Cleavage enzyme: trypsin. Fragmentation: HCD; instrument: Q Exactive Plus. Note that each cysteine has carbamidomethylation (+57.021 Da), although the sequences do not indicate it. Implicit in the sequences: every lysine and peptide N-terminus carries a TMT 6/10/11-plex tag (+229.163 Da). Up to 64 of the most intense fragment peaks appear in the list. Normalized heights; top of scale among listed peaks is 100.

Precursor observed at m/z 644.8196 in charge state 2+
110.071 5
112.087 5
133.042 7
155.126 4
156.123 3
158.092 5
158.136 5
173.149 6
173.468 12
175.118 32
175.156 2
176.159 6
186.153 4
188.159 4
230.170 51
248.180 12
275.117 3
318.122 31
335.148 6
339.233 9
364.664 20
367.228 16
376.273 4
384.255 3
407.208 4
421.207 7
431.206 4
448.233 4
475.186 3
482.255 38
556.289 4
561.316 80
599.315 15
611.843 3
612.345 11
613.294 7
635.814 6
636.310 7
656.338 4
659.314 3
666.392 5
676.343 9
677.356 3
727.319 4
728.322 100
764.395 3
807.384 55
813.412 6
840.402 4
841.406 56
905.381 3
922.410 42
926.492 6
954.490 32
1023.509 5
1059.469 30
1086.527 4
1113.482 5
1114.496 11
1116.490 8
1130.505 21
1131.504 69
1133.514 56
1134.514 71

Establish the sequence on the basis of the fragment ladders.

Taking the precursor at m/z 644.8196 with its charge of 2+, we get a neutral mass of 1287.625 Da.

y ions in order from the C-terminus, measured from water plus a proton (19.018):
y1 175.118: +156.100 = R
y2 335.148: +160.030 = C(+57.02)
y3 448.233: +113.085 = L/I
y4 561.316: +113.083 = L/I
y5 676.343: +115.027 = D
y6 807.384: +131.041 = M
y7 922.410: +115.026 = D
Taking the last y ion from MH+ leaves 366.22 = H with the terminal +229.16

b series read N-terminus first; origin at a proton (1.007):
b1 367.228: +366.221 = H with the terminal +229.16
b2 482.255: +115.027 = D
b3 613.294: +131.039 = M
b4 728.322: +115.028 = D
b5 841.406: +113.084 = L/I
b6 954.490: +113.084 = L/I
Step from the final b ion to the whole peptide (MH+ - H2O): 316.13 = possibly C(+57.02) + R

The spectrum matches HDMDLICR, whose calculated mass is 1287.627 Da. Telling L from I takes more than these masses.

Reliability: very high, 99%
Ions assigned:
mz,ion
110.07,imm(H)
112.09,imm(R-NH3)
133.04,imm(C(cam))
158.09,y1-NH3+
175.12,y1+
230.17,intact tag
318.12,y2-NH3+
335.15,y2+
339.23,a1+
364.66,b4++
367.23,b1+
421.21,b5++
431.21,y3-NH3+
448.23,y3+
475.19,internal-DMDL
482.26,b2+
561.32,y4+
613.29,b3+
635.81,p-H2O++
636.31,p-NH3++
659.31,y5-NH3+
676.34,y5+
728.32,b4+
807.38,y6+
813.41,a5+
841.41,b5+
905.38,y7-NH3+
922.41,y7+
926.49,a6+
954.49,b6+